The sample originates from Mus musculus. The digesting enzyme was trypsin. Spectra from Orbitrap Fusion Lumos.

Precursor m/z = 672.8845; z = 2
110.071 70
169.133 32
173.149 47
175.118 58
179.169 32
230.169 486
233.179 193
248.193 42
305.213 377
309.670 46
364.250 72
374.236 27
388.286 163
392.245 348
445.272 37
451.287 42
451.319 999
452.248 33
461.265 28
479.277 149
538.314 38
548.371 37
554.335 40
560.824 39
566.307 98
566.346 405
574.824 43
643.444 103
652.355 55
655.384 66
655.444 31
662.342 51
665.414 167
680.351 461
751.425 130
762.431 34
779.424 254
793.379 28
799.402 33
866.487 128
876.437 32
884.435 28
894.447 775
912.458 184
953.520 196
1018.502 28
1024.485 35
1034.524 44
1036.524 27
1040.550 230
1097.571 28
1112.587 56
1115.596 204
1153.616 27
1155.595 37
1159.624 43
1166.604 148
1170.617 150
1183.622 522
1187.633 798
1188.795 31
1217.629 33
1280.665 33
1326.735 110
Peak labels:
y(1)	451.32
y(2)	566.35
y(3)	665.41
y(5)	866.49
y(6)	953.52
b(1)	392.25
b(2)	479.28
b(3)	566.31
b(4)	680.35
b(5)	779.42
b(6)	894.45
y(4)-NH3	762.43
b(2)-H2O	461.27
b(4)-H2O	662.34
b(6)-H2O	876.44
a(1)	364.25
a(2)	451.29
a(3)	538.31
a(4)	652.36
a(5)	751.43
intact tag	305.21
Peptide call: (tmtpro)-SSSNVDK(tmtpro)
Probability: 99%
Alternative assignments: none close
Modified residues: a TMTpro tag on the N-terminus and a TMTpro tag on K7
Molecular formula: C44[13C]14H99N11[15N]4O20
Calculated monoisotopic mass: 1343.7542 Da
Error: +0.2 ppm
Matched intensity: 52%
Bond coverage: 6 of 6
Protein match: Rho-associated protein kinase 1 (Rock1, P70335)
Position in protein: 416-422
Species: Mus musculus
Neutral mass: 1343.754 Da
Residues the ladder does not order: none